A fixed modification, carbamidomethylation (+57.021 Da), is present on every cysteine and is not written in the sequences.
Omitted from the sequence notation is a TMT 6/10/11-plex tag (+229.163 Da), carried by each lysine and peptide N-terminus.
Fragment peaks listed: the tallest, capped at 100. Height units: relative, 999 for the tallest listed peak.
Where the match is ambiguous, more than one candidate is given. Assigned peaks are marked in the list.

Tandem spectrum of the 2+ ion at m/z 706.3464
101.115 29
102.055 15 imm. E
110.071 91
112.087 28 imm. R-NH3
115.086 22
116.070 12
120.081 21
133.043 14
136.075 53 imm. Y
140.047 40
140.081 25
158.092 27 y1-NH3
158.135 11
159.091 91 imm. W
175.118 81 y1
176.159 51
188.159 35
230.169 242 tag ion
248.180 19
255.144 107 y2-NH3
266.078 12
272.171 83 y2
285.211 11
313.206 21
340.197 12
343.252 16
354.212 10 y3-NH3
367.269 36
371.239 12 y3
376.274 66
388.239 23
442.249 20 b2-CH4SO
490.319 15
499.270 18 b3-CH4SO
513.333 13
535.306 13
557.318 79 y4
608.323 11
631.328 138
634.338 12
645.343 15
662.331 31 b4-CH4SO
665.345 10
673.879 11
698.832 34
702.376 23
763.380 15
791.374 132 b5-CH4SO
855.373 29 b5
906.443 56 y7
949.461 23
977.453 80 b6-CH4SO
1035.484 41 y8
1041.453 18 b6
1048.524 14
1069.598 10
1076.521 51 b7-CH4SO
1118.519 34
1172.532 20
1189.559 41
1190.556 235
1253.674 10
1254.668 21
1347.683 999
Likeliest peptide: M[+15.9949]EGYEWVPR, probability 0.99
Mods: oxidation on M1
Chemical formula: C61[13C]4H95N14[15N]O18S
Monoisotopic mass: 1410.6805 Da
Intensity explained: 36%
Stretches of unproven order: G3-E5

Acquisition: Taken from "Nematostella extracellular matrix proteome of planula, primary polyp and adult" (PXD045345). The sample derives from Nematostella vectensis. The proteins were cleaved with trypsin. Spectrometer: Q Exactive.